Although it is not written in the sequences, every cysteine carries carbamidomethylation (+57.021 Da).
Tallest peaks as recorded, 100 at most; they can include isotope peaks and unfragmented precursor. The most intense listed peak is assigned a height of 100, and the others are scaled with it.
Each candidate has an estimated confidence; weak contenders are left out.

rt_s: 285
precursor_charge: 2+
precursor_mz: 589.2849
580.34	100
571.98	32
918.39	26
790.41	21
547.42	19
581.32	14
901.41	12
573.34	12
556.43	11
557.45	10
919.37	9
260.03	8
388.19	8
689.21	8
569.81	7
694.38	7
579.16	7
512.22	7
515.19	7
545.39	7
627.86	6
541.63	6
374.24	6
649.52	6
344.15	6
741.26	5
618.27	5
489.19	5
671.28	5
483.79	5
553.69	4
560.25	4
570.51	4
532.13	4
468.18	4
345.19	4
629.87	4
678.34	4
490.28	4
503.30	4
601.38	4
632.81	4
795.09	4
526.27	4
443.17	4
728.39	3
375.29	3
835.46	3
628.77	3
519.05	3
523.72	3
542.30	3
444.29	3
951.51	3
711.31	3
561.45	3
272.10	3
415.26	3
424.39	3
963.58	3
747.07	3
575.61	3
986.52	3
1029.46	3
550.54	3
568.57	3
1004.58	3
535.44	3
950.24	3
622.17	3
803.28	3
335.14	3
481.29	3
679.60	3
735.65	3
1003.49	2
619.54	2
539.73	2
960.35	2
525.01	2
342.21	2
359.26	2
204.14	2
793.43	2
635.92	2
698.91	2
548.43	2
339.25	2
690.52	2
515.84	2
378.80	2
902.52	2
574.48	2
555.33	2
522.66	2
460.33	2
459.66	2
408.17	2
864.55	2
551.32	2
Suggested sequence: MQQTAQDTVR (confidence 99%)
Elemental formula: C46H80N16O18S
Theoretical neutral mass: 1176.5557 Da
Backbone bonds with an ion: 6 of 9
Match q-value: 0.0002
Taxon: Rattus norvegicus
Order not shown by the fragments: M1-Q2, Q6-D7, T8-V9
Annotated peaks: [(260.03, "b2+"), (388.19, "b3+"), (489.19, "b4+"), (560.25, "b5+"), (580.34, "p-H2O++"), (618.27, "y5+"), (689.21, "y6+"), (790.41, "y7+"), (803.28, "b7+"), (901.41, "y8-NH3+"), (902.52, "y8-NH3+ 13C"), (918.39, "y8+"), (919.37, "y8+ 13C"), (1003.49, "b9+")]

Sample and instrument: The sample analysed here came from Rattus norvegicus. The sample: strain: Brown Norway; material: retina. Protease used: trypsin. Measurements were performed with LTQ Orbitrap Velos as the instrument. Low-resolution MS/MS; allow 0.5 m/z on fragment masses.